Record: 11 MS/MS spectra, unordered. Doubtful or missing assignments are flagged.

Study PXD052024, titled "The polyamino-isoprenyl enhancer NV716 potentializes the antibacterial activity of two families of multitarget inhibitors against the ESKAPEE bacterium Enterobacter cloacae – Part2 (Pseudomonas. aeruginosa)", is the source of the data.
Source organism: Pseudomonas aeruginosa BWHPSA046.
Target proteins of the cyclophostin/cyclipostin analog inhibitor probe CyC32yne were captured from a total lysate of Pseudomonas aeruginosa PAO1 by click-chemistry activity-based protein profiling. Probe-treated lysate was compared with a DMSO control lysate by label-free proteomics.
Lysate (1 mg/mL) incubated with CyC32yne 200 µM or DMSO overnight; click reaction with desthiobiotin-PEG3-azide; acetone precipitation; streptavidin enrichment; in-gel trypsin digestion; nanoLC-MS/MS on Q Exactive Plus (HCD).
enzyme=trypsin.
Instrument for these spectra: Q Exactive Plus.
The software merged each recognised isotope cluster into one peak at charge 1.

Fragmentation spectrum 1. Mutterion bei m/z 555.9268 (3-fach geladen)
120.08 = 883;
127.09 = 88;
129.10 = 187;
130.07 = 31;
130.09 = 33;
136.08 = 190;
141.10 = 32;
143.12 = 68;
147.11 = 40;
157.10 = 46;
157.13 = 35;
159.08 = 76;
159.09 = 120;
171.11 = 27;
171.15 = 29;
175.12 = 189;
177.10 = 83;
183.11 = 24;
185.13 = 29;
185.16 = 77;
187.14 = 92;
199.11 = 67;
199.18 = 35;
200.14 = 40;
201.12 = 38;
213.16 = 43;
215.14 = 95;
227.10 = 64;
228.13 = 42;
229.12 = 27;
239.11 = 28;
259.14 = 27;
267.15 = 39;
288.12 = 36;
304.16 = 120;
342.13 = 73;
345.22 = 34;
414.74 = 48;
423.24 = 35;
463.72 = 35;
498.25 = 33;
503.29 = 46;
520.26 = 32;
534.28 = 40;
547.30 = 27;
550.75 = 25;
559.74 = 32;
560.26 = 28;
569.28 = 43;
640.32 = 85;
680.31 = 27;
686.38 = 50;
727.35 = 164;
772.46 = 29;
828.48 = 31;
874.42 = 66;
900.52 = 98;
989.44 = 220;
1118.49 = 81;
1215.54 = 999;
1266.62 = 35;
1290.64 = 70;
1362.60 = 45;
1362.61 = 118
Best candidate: VGFFPEDFSAAH(+57.02)ER (toss-up); alternatively VGFFPEDFSAAHE(+57.02)R (long shot)
Localization is not certain.
Assignments (first sequence):
- 175.12: y1
- 498.25: y3
- 569.28: y4
- 640.32: y5
- 727.35: y6
- 874.42: y7
- 989.44: y8
- 1118.49: y9
- 559.74: y9²⁺
- 1215.54: y10
- 157.10: b2
- 304.16: b3
- 1362.61: b12
- 550.75: y9-H2O²⁺
- 129.10: a2
- 159.08: int(SA)
- 199.11: int(PE-CO)
- 227.10: int(PE)
- 342.13: int(PED)
- 120.08: immonium F

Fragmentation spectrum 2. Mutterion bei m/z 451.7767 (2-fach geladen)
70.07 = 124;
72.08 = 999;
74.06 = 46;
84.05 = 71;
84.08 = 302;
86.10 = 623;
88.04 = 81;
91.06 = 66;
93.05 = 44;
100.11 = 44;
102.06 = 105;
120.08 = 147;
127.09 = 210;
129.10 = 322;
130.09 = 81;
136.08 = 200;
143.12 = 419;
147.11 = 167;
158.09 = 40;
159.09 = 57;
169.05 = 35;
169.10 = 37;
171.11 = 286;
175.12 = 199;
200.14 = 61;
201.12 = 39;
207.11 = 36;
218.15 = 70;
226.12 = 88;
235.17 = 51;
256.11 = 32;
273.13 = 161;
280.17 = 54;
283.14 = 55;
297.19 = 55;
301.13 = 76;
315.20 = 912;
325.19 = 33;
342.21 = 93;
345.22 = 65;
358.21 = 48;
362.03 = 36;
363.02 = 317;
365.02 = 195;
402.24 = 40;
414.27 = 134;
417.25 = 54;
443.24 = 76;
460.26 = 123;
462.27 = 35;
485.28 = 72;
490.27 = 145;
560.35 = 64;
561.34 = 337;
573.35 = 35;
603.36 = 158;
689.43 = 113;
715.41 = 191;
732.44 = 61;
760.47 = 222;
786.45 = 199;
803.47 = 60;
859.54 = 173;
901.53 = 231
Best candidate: VAK(+43.01)FVPAK (very likely)
Mods: carbamylation on K3; Formula: C43H71N11O10; Calculated mass: 901.5385 Da; Bond coverage: 7 of 7; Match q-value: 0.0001; Order not fixed by the main ion series: none
Assignments:
- 147.11: y1
- 218.15: y2
- 315.20: y3
- 414.27: y4
- 561.34: y5
- 732.44: y6
- 803.47: y7
- 402.24: y7²⁺
- 171.11: b2
- 342.21: b3
- 129.10: y1-H2O
- 130.09: y1-NH3
- 200.14: y2-H2O
- 201.12: y2-NH3
- 297.19: y3-H2O
- 715.41: y6-NH3
- 358.21: y6-NH3²⁺
- 786.45: y7-NH3
- 325.19: b3-NH3
- 143.12: a2
- 169.10: int(PA)
- 70.07: immonium P
- 72.08: immonium V
- 84.08: immonium K-NH3
- 120.08: immonium F

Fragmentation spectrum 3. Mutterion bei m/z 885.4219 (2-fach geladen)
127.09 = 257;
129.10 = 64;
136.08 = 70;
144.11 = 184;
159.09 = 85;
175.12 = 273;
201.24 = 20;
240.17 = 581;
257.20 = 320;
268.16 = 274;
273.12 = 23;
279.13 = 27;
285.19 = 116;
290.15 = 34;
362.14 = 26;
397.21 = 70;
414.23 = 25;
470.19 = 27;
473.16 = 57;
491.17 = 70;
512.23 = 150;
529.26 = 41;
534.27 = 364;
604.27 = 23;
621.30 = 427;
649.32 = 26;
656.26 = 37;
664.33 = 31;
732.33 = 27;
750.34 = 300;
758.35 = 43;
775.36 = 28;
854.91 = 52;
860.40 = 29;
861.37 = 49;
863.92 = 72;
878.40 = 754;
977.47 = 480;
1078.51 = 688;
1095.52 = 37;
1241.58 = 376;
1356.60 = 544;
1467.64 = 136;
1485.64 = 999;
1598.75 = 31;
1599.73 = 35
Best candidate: K(+43.01)IEDYTVQESPFDR (likely); alternatively (+43.01)-KIEDYTVQESPFDR (long shot)
Localization is not certain.
Assignments (first sequence):
- 175.12: y1
- 290.15: y2
- 534.27: y4
- 621.30: y5
- 750.34: y6
- 878.40: y7
- 977.47: y8
- 1078.51: y9
- 1241.58: y10
- 1356.60: y11
- 1485.64: y12
- 285.19: b2
- 414.23: b3
- 529.26: b4
- 273.12: y2-NH3
- 604.27: y5-NH3
- 732.33: y6-H2O
- 861.37: y7-NH3
- 1467.64: y12-H2O
- 268.16: b2-NH3
- 397.21: b3-NH3
- 512.23: b4-NH3
- 775.36: b6-H2O
- 144.11: a1
- 257.20: a2
- 136.08: immonium Y

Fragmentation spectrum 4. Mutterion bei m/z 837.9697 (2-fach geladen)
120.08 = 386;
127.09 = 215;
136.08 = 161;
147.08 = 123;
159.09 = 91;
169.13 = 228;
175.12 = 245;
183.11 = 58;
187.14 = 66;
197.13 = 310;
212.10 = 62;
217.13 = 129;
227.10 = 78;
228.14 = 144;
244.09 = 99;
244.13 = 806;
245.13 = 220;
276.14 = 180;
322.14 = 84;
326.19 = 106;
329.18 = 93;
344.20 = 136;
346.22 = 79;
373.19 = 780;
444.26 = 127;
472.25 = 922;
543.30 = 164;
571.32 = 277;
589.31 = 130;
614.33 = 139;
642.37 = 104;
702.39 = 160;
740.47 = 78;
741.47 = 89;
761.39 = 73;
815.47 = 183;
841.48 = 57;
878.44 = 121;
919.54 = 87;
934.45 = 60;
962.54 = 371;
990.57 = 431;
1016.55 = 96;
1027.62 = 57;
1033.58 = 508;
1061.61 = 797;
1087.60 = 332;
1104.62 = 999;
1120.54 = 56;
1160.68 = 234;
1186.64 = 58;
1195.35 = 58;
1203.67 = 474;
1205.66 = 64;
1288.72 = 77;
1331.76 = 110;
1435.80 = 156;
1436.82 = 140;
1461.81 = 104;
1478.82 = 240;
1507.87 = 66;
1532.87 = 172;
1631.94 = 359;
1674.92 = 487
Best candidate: VPFQVAAFLLNEK(+43.01)R (very likely)
Mods: carbamylation on K13; Formula: C78H123N21O20; Calculated mass: 1673.9253 Da; Bond coverage: 11 of 13; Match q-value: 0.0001; Order not fixed by the main ion series: V1-P2, N11-E12
Assignments:
- 175.12: y1
- 346.22: y2
- 589.31: y4
- 702.39: y5
- 815.47: y6
- 962.54: y7
- 1033.58: y8
- 1104.62: y9
- 1203.67: y10
- 1331.76: y11
- 1478.82: y12
- 197.13: b2
- 344.20: b3
- 472.25: b4
- 571.32: b5
- 642.37: b6
- 1016.55: y8-NH3
- 1087.60: y9-NH3
- 1186.64: y10-NH3
- 326.19: b3-H2O
- 169.13: a2
- 444.26: a4
- 217.13: int(PF-CO)
- 228.14: int(QV)
- 244.09: int(NE)
- 245.13: int(PF)
- 276.14: int(FQ)
- 373.19: int(PFQ)
- 543.30: int(PFQVA)
- 614.33: int(PFQVAA)
- 120.08: immonium F

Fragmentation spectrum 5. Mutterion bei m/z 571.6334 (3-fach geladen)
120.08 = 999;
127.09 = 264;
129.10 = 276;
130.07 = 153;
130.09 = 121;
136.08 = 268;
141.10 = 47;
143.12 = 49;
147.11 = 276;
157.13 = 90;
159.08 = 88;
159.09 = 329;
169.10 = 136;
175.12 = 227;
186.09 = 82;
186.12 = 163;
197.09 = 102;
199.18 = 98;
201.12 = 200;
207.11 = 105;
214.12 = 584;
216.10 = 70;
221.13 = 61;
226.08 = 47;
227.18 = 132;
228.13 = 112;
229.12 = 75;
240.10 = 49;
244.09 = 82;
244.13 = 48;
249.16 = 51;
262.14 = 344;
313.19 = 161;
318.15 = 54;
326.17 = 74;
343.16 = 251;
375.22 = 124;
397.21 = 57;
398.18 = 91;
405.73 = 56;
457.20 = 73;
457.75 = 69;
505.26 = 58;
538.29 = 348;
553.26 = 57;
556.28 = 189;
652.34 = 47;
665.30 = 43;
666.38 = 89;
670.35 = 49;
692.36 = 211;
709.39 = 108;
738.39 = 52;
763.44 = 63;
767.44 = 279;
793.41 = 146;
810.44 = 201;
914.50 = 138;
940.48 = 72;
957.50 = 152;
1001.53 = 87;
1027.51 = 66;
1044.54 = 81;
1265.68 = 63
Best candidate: VNVQDLSFTK(+43.01)YIDK (very likely)
Mods: carbamylation on K10; Formula: C77H121N19O25; Calculated mass: 1711.8781 Da; Bond coverage: 11 of 13; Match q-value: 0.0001; Taxon: Pseudomonas aeruginosa; Order not fixed by the main ion series: V1-N2, Q4-D5
Assignments:
- 147.11: y1
- 262.14: y2
- 375.22: y3
- 538.29: y4
- 709.39: y5
- 810.44: y6
- 405.73: y6²⁺
- 957.50: y7
- 1044.54: y8
- 214.12: b2
- 313.19: b3
- 556.28: b5
- 129.10: y1-H2O
- 130.09: y1-NH3
- 244.13: y2-H2O
- 692.36: y5-NH3
- 793.41: y6-NH3
- 397.21: y6-NH3²⁺
- 940.48: y7-NH3
- 1027.51: y8-NH3
- 197.09: b2-NH3
- 652.34: b6-NH3
- 738.39: b7-H2O
- 186.12: a2
- 201.12: int(LS)
- 216.10: int(QD-CO)
- 228.13: int(VQ)
- 229.12: int(DL)
- 244.09: int(QD)
- 343.16: int(VQD)
- 457.20: int(NVQD)
- 120.08: immonium F
- 136.08: immonium Y

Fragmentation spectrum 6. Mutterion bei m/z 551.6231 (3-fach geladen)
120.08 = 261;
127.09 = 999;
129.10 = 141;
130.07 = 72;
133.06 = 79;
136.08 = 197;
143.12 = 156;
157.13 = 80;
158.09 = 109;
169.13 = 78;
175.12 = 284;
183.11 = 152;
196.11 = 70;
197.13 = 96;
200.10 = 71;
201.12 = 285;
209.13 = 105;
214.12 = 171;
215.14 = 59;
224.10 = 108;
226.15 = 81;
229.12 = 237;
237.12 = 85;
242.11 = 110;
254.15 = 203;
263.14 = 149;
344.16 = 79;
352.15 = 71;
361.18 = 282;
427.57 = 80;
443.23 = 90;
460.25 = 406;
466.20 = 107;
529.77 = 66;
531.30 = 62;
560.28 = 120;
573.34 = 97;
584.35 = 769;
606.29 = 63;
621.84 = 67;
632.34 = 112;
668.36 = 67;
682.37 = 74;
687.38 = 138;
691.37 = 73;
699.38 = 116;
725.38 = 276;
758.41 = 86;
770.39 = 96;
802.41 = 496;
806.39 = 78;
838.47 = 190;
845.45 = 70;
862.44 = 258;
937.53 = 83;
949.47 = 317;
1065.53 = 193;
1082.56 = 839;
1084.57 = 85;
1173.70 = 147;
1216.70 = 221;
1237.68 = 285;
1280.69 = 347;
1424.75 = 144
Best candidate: LDGSPVM(+15.99)VIGHQK(+43.01)GR (very likely)
Mods: oxidation on M7 and carbamylation on K13; Formula: C69H117N23O22S; Calculated mass: 1651.8464 Da; Bond coverage: 10 of 14; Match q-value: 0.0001; Taxon: Pseudomonas aeruginosa; Order not fixed by the main ion series: G3-S4, P5-V6, Q12-G14
Assignments:
- 175.12: y1
- 531.30: y4
- 668.36: y5
- 725.38: y6
- 838.47: y7
- 937.53: y8
- 1084.57: y9
- 1280.69: y11
- 1424.75: y13
- 770.39: y14²⁺
- 229.12: b2
- 158.09: y1-NH3
- 1216.70: y11-CH4SO
- 632.34: y11-NH3²⁺
- 201.12: a2
- 224.10: int(GSP-H2O)
- 242.11: int(GSP)
- 344.16: int(PVM(+15.99))
- 443.23: int(PVM(+15.99)V)

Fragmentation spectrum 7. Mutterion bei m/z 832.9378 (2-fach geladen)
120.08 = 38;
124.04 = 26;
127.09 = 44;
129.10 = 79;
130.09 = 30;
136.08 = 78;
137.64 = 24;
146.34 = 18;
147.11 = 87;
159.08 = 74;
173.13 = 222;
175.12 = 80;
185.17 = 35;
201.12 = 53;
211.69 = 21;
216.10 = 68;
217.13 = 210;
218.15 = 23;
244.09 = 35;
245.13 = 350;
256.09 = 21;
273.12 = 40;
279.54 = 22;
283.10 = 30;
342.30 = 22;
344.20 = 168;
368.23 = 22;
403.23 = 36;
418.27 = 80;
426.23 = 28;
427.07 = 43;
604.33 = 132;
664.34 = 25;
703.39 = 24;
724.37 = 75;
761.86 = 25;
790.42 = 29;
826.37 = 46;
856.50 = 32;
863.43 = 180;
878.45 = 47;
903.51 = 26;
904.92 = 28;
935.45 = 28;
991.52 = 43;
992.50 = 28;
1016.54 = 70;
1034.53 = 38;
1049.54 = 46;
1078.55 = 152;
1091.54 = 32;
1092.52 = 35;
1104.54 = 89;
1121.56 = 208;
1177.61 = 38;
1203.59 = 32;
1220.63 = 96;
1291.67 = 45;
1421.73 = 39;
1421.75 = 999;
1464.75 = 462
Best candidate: TVPFVSK(+43.01)C(+57.02)VGESLAK (very likely)
Mods: carbamylation on K7 and carbamidomethylation on C8; Formula: C73H121N19O23S; Calculated mass: 1663.8603 Da; Bond coverage: 10 of 14; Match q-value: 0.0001; Taxon: Pseudomonas aeruginosa; Order not fixed by the main ion series: T1-V2, P3-F4, G10-E11, S12-L13
Assignments:
- 147.11: y1
- 218.15: y2
- 418.27: y4
- 604.33: y6
- 703.39: y7
- 863.43: y8
- 1034.53: y9
- 1121.56: y10
- 1220.63: y11
- 1464.75: y13
- 201.12: b2
- 724.37: b13²⁺
- 129.10: y1-H2O
- 130.09: y1-NH3
- 1104.54: y10-NH3
- 1203.59: y11-NH3
- 173.13: a2
- 344.20: int(VPF)
- 120.08: immonium F

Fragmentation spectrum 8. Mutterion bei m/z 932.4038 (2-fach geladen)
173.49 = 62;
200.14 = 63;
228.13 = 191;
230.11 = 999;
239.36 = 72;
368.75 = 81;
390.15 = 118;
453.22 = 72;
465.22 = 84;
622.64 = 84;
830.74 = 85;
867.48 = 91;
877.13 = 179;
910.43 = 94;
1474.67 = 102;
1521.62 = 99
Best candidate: NLDPSSM(+15.99)SHTLGAFC(+57.02)PN (very likely)
Mods: oxidation on M7 and carbamidomethylation on C15; Formula: C77H118N22O28S2; Calculated mass: 1862.7927 Da; Bond coverage: 3 of 16; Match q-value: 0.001; Taxon: Pseudomonas aeruginosa; Order not fixed by the main ion series: N1-L2, D3-F14, P16-N17
Assignments:
- 230.11: y2
- 390.15: y3
- 228.13: b2
- 1474.67: b14
- 200.14: a2

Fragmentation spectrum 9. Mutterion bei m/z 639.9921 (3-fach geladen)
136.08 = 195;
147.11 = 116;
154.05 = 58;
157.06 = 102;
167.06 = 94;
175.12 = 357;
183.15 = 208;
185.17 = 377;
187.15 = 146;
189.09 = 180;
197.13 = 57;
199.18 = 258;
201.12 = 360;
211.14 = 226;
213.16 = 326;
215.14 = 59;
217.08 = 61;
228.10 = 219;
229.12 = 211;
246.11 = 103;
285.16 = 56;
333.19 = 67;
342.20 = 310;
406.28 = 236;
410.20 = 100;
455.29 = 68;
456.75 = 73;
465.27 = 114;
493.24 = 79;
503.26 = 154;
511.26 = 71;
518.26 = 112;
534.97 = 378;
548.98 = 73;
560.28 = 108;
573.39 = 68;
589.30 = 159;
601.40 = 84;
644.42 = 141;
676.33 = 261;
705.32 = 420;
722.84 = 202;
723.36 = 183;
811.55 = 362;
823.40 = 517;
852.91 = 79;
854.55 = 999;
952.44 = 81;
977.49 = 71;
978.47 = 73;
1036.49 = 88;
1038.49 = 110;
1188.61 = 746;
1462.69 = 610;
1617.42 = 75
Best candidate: VIELPPGSATEFSADIDR as its M+1 isotope (near certain)
Mods: none; Formula: C84H133N21O30; Calculated mass: 1915.9527 Da; Bond coverage: 9 of 17; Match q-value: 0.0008; Order not fixed by the main ion series: V1-I2, P5-T10, D15-D17
Assignments:
- 175.12: y1
- 518.26: y4
- 589.30: y5
- 676.33: y6
- 823.40: y7
- 952.44: y8
- 1462.69: y14
- 852.91: y16²⁺
- 213.16: b2
- 342.20: b3
- 455.29: b4
- 722.84: y14-H2O²⁺
- 185.17: a2
- 410.20: int(PPGSA)

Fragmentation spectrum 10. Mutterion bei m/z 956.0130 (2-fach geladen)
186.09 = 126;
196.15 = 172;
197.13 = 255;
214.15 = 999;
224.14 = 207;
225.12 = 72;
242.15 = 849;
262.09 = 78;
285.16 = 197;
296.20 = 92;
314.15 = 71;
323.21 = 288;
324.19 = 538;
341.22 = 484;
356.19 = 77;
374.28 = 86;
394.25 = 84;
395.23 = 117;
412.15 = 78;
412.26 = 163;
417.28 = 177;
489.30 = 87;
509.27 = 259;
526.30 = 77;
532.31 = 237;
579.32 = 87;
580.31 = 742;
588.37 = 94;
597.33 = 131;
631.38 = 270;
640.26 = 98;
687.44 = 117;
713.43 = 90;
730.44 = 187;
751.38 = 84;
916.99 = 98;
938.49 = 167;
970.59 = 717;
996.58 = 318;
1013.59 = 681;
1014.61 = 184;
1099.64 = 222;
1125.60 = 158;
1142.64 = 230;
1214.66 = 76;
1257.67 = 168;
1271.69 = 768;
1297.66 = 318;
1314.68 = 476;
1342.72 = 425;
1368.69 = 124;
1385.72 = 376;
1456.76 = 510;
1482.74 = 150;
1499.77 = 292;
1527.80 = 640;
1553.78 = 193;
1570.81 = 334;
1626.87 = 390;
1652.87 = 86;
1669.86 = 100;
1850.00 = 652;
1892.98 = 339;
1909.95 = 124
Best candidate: QIVANAGDEPSVVVDK(+43.01)VK (very likely)
Mods: carbamylation on K16; Formula: C82H139N23O29; Calculated mass: 1910.0109 Da; Bond coverage: 12 of 17; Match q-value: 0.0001; Taxon: Pseudomonas aeruginosa; Order not fixed by the main ion series: Q1-I2, P10-V12, K16-K18
Assignments:
- 417.28: y3
- 532.31: y4
- 631.38: y5
- 730.44: y6
- 1013.59: y9
- 1142.64: y10
- 1257.67: y11
- 1314.68: y12
- 1385.72: y13
- 1499.77: y14
- 1570.81: y15
- 1669.86: y16
- 242.15: b2
- 341.22: b3
- 412.26: b4
- 526.30: b5
- 597.33: b6
- 713.43: y6-NH3
- 996.58: y9-NH3
- 1125.60: y10-NH3
- 1297.66: y12-NH3
- 1368.69: y13-NH3
- 1482.74: y14-NH3
- 1553.78: y15-NH3
- 224.14: b2-H2O
- 225.12: b2-NH3
- 323.21: b3-H2O
- 324.19: b3-NH3
- 394.25: b4-H2O
- 395.23: b4-NH3
- 509.27: b5-NH3
- 579.32: b6-H2O
- 580.31: b6-NH3
- 751.38: b8-H2O
- 214.15: a2
- 186.09: int(AN)
- 285.16: int(VAN)
- 314.15: int(ANAG)
- 356.19: int(VANA)

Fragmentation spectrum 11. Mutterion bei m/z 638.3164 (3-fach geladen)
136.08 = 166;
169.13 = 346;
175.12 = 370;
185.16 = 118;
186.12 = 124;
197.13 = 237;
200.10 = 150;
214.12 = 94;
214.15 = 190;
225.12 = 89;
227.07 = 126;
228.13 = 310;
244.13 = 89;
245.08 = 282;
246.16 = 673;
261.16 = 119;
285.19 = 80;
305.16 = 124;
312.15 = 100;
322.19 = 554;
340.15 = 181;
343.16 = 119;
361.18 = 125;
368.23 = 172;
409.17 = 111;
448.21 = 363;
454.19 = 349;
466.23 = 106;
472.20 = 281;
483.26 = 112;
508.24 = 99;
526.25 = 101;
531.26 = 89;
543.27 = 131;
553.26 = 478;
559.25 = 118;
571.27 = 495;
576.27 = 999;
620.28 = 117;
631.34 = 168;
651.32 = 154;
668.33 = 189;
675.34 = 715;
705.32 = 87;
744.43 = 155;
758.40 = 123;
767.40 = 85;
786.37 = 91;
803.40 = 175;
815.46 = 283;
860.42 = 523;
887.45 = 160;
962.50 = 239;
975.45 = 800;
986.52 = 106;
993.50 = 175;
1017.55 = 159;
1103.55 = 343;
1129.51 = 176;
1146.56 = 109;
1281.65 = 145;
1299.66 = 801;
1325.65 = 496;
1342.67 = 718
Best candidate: EDLNVPVK(+43.01)DGQVQSDAR (very likely)
Mods: carbamylation on K8; Formula: C78H129N25O31; Calculated mass: 1911.9286 Da; Bond coverage: 13 of 16; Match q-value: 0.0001; Taxon: Pseudomonas aeruginosa; Order not fixed by the main ion series: E1-D2, L3-N4, P6-V7
Assignments:
- 175.12: y1
- 246.16: y2
- 361.18: y3
- 448.21: y4
- 576.27: y5
- 675.34: y6
- 803.40: y7
- 860.42: y8
- 975.45: y9
- 1146.56: y10
- 1342.67: y12
- 245.08: b2
- 472.20: b4
- 571.27: b5
- 767.40: b7
- 559.25: y5-NH3
- 786.37: y7-NH3
- 1325.65: y12-NH3
- 227.07: b2-H2O
- 340.15: b3-H2O
- 454.19: b4-H2O
- 553.26: b5-H2O
- 543.27: a5
- 169.13: int(VP-CO)
- 186.12: int(NV-CO)
- 197.13: int(VP)
- 214.12: int(NV)
- 228.13: int(LN)
- 343.16: int(DLN)
- 368.23: int(PVK(+43.01))
- 483.26: int(PVK(+43.01)D)
- 668.33: int(PVK(+43.01)DGQ)